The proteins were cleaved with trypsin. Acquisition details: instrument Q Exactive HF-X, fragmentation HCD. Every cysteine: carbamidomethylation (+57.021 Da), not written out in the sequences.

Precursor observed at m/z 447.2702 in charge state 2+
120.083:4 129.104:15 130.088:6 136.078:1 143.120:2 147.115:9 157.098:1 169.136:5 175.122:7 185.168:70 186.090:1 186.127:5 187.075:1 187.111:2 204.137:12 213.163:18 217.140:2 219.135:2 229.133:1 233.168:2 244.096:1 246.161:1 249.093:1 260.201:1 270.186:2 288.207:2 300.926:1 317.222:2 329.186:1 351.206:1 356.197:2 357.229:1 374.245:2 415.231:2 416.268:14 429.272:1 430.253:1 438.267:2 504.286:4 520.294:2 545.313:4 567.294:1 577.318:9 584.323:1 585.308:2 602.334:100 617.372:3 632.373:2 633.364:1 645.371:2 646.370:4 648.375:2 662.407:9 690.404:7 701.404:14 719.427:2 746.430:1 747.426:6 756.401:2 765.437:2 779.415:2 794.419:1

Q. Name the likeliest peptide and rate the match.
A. RSIYGLGK, probability 95%; alternatively RSIYGIGK, probability 5%
I/L variants: identical fragment masses.

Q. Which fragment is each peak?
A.
y1-H2O 129.104
y1-NH3 130.088
Imm-Y 136.078
y1 147.115
y2-H2O 186.127
y2-NH3 187.111
y2 204.137
y3 317.222
b3 357.229
y4 374.245
precursor-H2O++ 438.267
b4 520.294
b5 577.318
y6-NH3 633.364
a6 662.407
b6 690.404
a7 719.427
b7 747.426

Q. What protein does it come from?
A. Nitroreductase (CKN69_10415, A0A2R8A0D6, Carnobacterium divergens), residues 13 to 20 (shared; other genes: 2).